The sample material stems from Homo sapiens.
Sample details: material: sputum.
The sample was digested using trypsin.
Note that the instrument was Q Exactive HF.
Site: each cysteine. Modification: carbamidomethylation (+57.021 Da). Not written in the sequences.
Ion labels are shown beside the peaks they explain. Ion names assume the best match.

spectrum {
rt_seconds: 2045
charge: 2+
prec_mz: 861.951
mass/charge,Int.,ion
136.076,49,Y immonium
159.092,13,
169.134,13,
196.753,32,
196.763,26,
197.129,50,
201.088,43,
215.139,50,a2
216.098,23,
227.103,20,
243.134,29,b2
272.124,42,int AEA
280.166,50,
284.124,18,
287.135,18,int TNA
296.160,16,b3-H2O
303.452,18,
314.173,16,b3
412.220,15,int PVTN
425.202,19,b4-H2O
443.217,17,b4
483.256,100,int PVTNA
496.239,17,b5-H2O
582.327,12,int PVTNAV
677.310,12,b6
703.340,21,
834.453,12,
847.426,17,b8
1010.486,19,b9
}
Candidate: EIAEAYLGYPVTNAVI
Conf.: high, 90%
PTMs: none
Formula: C80H123N17O25
Calculated monoisotopic mass: 1721.8876 Da
From protein: Heat shock 70 kDa protein 1A (HSPA1A, P0DMV8)
Precursor neutral mass: 1721.887 Da
Stretches of unproven order: E1-I2, A5-Y6, L7-G8, P10-I16